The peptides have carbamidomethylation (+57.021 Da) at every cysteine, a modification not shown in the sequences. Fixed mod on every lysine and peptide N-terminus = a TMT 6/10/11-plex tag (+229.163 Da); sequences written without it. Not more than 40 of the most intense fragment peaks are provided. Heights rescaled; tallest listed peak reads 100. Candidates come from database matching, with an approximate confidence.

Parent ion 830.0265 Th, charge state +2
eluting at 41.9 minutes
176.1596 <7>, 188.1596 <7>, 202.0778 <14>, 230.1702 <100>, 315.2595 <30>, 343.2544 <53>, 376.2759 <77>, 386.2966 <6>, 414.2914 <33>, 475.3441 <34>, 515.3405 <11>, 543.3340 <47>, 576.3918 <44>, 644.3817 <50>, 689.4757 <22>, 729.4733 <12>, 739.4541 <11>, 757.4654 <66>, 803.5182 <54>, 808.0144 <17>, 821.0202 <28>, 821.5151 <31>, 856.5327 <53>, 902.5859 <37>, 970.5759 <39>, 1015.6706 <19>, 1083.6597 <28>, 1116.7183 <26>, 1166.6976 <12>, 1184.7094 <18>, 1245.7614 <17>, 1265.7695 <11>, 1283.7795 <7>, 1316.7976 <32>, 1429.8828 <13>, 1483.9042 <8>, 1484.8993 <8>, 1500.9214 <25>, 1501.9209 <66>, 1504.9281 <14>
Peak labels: {"230.1702": "whole tag", "376.2759": "y(1)", "757.4654": "b(5)", "803.5182": "y(5)", "343.2544": "b(1)", "856.5327": "b(6)", "644.3817": "b(4)", "543.3340": "b(3)", "576.3918": "y(3)", "970.5759": "b(7)", "902.5859": "y(6)", "475.3441": "y(2)", "414.2914": "b(2)", "1316.7976": "y(10)", "821.5151": "precursor-NH3++", "315.2595": "a(1)", "1083.6597": "b(8)", "821.0202": "precursor-H2O++", "1116.7183": "y(8)", "689.4757": "y(4)", "1015.6706": "y(7)", "1184.7094": "b(9)", "1245.7614": "y(9)", "729.4733": "a(5)", "1166.6976": "b(9)-H2O", "1265.7695": "b(10)-H2O", "739.4541": "b(5)-H2O", "515.3405": "a(3)", "1283.7795": "b(10)", "386.2966": "a(2)"}
Call: LAETLVNLTVK
Match confidence: 99%
Modified residues: only the fixed ones
Molecular formula: C70[13C]8H137N15[15N]2O21
Mass error: +0.0 ppm
Share of listed intensity explained: 85%
Peptide ends: one end was not made by the enzyme
Residues whose order the peaks leave open: none

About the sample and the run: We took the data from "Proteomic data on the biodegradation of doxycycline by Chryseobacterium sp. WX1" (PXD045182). The sample is from Chryseobacterium sp. P567. Protein digestion was performed with trypsin. Fragment spectra were generated by HCD and measured on Orbitrap Exploris 480.